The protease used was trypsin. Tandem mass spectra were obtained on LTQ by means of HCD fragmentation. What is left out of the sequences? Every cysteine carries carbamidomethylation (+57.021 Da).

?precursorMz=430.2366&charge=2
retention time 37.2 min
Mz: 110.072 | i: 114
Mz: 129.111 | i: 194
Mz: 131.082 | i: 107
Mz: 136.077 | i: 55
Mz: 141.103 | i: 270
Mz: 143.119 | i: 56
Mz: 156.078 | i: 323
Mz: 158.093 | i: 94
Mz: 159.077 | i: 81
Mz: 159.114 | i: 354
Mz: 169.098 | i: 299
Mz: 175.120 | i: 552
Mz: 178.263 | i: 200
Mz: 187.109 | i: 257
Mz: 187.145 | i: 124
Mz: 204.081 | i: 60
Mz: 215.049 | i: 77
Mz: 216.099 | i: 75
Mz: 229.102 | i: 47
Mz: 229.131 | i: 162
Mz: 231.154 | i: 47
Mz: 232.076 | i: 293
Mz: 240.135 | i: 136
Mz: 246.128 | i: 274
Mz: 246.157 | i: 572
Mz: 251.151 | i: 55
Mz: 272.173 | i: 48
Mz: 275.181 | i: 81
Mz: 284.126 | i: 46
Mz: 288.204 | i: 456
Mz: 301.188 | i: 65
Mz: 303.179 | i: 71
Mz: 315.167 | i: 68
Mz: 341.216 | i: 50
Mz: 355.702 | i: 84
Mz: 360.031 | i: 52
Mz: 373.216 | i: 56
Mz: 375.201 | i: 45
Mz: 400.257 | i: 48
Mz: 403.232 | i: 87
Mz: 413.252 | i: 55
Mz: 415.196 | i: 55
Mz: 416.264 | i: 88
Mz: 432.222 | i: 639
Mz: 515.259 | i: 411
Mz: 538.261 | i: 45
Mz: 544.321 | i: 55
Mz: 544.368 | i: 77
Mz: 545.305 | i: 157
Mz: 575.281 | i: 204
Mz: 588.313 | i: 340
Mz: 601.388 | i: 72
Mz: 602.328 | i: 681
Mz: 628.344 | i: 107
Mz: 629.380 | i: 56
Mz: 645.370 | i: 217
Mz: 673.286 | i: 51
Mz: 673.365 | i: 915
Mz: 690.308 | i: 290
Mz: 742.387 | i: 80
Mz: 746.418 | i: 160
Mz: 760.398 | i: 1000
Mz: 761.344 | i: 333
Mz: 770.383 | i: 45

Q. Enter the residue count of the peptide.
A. Peptide length = 9 residues.

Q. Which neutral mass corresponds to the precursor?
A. Mass (neutral) 858.459 Da, computed as (m/z − 1.00728) × 2.

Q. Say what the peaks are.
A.
m/z 175.120: y1 +R
m/z 246.157: y2 +A
m/z 375.201: y3 +E
m/z 432.222: y4 +G
m/z 545.305: y5 +I
m/z 602.328: y6 +G
m/z 673.365: y7 +A
m/z 760.398: y8 +S
m/z 187.109: b2 +VS
m/z 315.167: b4 +AG
m/z 158.093: y1-NH3
m/z 229.131: y2-NH3
m/z 415.196: y4-NH3
m/z 742.387: y8-H2O
m/z 169.098: b2-H2O
m/z 240.135: b3-H2O
m/z 159.114: a2
m/z 131.082: int(SA-CO)
m/z 159.077: int(SA)
m/z 216.099: int(SAG)

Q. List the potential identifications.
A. VSAGIGEAR, probability 0.99

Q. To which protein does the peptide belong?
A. Probable CDP-alcohol phosphatidyltransferase protein (RHE_CH03135, Q2K5I5), residues 191 to 199.